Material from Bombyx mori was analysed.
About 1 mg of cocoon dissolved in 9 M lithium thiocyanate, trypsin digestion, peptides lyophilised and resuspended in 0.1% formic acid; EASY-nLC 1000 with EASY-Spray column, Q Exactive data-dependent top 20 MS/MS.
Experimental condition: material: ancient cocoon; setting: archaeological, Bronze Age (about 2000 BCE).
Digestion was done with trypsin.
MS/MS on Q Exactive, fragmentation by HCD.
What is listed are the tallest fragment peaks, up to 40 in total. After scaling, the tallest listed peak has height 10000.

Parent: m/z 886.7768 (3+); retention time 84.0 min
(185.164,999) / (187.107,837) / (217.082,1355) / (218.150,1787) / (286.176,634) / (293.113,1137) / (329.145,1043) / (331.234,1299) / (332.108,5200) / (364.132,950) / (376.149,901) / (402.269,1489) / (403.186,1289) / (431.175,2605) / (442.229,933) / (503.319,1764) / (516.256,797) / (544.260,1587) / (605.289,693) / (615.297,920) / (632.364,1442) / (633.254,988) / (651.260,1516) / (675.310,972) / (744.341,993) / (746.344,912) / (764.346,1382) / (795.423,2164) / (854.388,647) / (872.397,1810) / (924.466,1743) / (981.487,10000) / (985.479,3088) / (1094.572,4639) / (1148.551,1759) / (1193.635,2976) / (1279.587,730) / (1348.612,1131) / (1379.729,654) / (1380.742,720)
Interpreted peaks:
218.150 y2
331.234 y3
402.269 y4
503.319 y5
632.364 y6
795.423 y7
924.466 y8
981.487 y9
1094.572 y10
1193.635 y11
1379.729 y13
217.082 b2
332.108 b3
431.175 b4
544.260 b5
615.297 b6
744.341 b7
872.397 b8
985.479 b9
1148.551 b10
1279.587 b11
854.388 b8-H2O
1348.612 b12-H2O
187.107 internal SV
286.176 internal SVV
293.113 internal EY
329.145 internal AEQ
442.229 internal LAEQ
1380.742 y13 13C
Proposed peptide: TDDVLAEQLYMSVVIGEYETAIAK (99%)
PTMs: none; Chemical formula: C118H188N26O41S; Share of listed intensity explained: 83%; Bond coverage: 20 of 23; Residues the ladder does not order: T1-D2, S12-V13, A23-K24